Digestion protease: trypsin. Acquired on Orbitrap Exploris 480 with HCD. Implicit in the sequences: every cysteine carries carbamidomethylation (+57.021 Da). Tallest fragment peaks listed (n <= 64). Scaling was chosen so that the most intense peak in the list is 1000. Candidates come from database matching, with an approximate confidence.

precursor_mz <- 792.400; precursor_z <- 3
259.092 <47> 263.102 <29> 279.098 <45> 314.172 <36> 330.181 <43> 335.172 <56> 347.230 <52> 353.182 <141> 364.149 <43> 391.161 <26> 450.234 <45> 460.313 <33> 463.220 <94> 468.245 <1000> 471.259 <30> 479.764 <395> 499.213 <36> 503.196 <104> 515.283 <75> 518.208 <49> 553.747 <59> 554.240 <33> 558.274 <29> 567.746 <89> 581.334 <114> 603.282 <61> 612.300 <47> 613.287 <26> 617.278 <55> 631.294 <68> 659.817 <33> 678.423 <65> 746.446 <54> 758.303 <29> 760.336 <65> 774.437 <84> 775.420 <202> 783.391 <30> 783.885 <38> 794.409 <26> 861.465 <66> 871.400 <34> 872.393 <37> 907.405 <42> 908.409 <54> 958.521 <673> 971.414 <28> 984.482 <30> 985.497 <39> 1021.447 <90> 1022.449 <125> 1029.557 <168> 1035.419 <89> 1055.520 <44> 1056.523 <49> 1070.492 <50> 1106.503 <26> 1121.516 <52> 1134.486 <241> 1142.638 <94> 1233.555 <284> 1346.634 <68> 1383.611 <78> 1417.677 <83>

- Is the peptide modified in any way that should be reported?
  None.

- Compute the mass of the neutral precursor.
  2374.178 Da. Working: subtract the proton mass 1.00728 from the m/z, then multiply by 3.

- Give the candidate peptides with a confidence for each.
  - YDFQGTHADVVLAPDNTAITVK, confident, 99%

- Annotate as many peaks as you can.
  958.521  y9
479.764  y9++
1233.555  b11
1134.486  b10
1029.557  y10
1142.638  y11
1035.419  b9
567.746  b10++
1417.677  b13
515.283  y10++
1346.634  b12
861.465  y8
617.278  b11++
746.446  y7
347.230  y3
518.208  b9++
612.300  internal-PDNTAI
279.098  b2
872.393  b16++
499.213  internal-PDNTA
314.172  internal-DVV
460.313  y4
263.102  internal-DF
391.161  internal-DFQ
Another precursor seems to contribute: VTFDVNFEKPEEE (2+), giving b4 463.220, y4 503.196, y5 631.294, y6 760.336, y7 907.405, y8 1021.447